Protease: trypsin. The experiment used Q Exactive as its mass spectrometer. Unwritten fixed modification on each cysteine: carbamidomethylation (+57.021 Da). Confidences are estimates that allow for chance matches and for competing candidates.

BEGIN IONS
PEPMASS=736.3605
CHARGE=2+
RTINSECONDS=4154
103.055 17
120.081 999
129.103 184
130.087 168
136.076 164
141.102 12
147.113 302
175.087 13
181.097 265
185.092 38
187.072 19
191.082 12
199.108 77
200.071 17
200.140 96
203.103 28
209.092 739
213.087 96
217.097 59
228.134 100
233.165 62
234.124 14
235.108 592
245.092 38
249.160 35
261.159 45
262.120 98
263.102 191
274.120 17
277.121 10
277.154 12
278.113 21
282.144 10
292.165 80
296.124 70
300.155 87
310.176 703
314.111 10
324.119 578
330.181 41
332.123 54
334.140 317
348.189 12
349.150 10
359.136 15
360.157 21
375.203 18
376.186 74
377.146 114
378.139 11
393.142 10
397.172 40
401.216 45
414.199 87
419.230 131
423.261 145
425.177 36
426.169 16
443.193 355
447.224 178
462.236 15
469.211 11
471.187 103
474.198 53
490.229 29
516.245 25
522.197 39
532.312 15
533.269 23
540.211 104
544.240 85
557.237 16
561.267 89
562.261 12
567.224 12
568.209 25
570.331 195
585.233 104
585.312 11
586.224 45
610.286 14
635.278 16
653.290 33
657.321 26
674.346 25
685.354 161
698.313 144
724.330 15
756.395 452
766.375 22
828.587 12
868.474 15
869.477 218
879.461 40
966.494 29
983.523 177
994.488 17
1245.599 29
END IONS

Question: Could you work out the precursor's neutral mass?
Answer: 1470.706 Da, obtained as 2 × (m/z − 1.00728).

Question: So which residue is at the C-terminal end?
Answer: Lysine, symbol K.

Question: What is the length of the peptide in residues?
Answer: It has 12 residues.

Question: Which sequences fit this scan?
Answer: EPDFNIADFIYK 99%

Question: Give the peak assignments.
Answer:
m/z 120.081: imm. F
m/z 129.103: y1-H2O+
m/z 130.087: y1-NH3+
m/z 136.076: imm. Y
m/z 147.113: y1+
m/z 185.092: int. PD-CO
m/z 187.072: int. AD
m/z 199.108: a2+
m/z 200.140: int. NI-CO
m/z 209.092: b2-H2O+
m/z 213.087: int. PD
m/z 228.134: int. NI
m/z 233.165: int. FI-CO
m/z 234.124: int. FN-CO
m/z 235.108: int. DF-CO
m/z 249.160: int. IY-CO
m/z 261.159: int. FI
m/z 262.120: int. FN
m/z 263.102: int. DF
m/z 277.154: int. IY
m/z 292.165: y2-H2O+
m/z 300.155: int. IAD
m/z 310.176: y2+
m/z 324.119: b3-H2O+
m/z 334.140: int. ADF
m/z 360.157: int. PDF
m/z 375.203: int. FNI
m/z 376.186: int. DFI
m/z 377.146: int. DFN
m/z 414.199: int. NIAD
m/z 423.261: y3+
m/z 447.224: int. IADF
m/z 471.187: b4-H2O+
m/z 474.198: int. PDFN
m/z 490.229: int. DFNI
m/z 570.331: y4+
m/z 585.233: b5-H2O+
m/z 685.354: y5+
m/z 698.313: b6-H2O+
m/z 756.395: y6+
m/z 869.477: y7+
m/z 966.494: y8-NH3+
m/z 983.523: y8+

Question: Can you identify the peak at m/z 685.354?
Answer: m/z 685.354 is y5+: the last 5 residues (DFIYK), charge 1+.